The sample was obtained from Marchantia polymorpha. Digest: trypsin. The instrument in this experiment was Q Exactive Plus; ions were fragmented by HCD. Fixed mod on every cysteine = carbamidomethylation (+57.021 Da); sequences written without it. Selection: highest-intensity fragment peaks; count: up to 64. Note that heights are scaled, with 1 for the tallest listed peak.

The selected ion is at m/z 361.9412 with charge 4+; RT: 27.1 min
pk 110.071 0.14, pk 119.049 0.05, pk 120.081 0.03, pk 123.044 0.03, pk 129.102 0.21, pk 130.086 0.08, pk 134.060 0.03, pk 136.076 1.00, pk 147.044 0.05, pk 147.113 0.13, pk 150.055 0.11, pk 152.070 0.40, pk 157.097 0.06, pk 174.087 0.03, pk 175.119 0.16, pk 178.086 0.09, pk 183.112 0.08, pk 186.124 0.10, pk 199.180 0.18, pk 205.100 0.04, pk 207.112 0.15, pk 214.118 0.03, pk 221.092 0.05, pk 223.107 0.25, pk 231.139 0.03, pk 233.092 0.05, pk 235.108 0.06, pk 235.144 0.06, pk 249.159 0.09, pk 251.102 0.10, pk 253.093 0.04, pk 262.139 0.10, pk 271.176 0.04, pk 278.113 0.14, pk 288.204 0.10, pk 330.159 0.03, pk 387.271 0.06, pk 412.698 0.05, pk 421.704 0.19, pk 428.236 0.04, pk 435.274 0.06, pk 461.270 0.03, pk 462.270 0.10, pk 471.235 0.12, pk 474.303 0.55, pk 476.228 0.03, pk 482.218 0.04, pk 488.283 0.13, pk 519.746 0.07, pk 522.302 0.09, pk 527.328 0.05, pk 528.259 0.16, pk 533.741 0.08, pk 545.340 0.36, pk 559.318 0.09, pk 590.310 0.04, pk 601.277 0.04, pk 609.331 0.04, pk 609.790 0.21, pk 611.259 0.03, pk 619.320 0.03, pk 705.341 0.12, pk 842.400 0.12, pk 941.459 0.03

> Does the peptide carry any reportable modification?
None.

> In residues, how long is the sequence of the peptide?
Residues: 12.

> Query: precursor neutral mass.
1443.736 Da, where the mass equals 4 times (m/z − 1.00728).

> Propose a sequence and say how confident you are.
IIYNVHDEAKDK
ID confidence: 0.99

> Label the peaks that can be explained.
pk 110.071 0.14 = imm. H, pk 119.049 0.05 = ?, pk 120.081 0.03 = ?, pk 123.044 0.03 = ?, pk 129.102 0.21 = y1-18, pk 130.086 0.08 = y1-17, pk 134.060 0.03 = ?, pk 136.076 1.00 = imm. Y, pk 147.044 0.05 = ?, pk 147.113 0.13 = y1, pk 150.055 0.11 = ?, pk 152.070 0.40 = ?, pk 157.097 0.06 = ?, pk 174.087 0.03 = ?, pk 175.119 0.16 = ?, pk 178.086 0.09 = ?, pk 183.112 0.08 = ?, pk 186.124 0.10 = ?, pk 199.180 0.18 = a2, pk 205.100 0.04 = ?, pk 207.112 0.15 = ?, pk 214.118 0.03 = ?, pk 221.092 0.05 = ?, pk 223.107 0.25 = ?, pk 231.139 0.03 = y4^2, pk 233.092 0.05 = ?, pk 235.108 0.06 = ?, pk 235.144 0.06 = ?, pk 249.159 0.09 = ?, pk 251.102 0.10 = ?, pk 253.093 0.04 = ?, pk 262.139 0.10 = y2, pk 271.176 0.04 = ?, pk 278.113 0.14 = ?, pk 288.204 0.10 = ?, pk 330.159 0.03 = ?, pk 387.271 0.06 = ?, pk 412.698 0.05 = y7-18^2, pk 421.704 0.19 = y7^2, pk 428.236 0.04 = ?, pk 435.274 0.06 = ?, pk 461.270 0.03 = y4, pk 462.270 0.10 = ?, pk 471.235 0.12 = y8^2, pk 474.303 0.55 = ?, pk 476.228 0.03 = ?, pk 482.218 0.04 = ?, pk 488.283 0.13 = ?, pk 519.746 0.07 = b9-17^2, pk 522.302 0.09 = ?, pk 527.328 0.05 = ?, pk 528.259 0.16 = b9^2, pk 533.741 0.08 = ?, pk 545.340 0.36 = ?, pk 559.318 0.09 = ?, pk 590.310 0.04 = y5, pk 601.277 0.04 = y10-17^2, pk 609.331 0.04 = ?, pk 609.790 0.21 = y10^2, pk 611.259 0.03 = ?, pk 619.320 0.03 = ?, pk 705.341 0.12 = y6, pk 842.400 0.12 = y7, pk 941.459 0.03 = y8

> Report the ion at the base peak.
The ion observed at m/z 136.076 is imm. Y. It represents the immonium ion of tyrosine.

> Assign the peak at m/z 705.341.
m/z 705.341 is identified as y6, representing the last 6 residues (DEAKDK), charge 1+.

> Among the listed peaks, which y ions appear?
y1, y2, y4, y5, y6, y7, y8 and y10.

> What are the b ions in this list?
b9.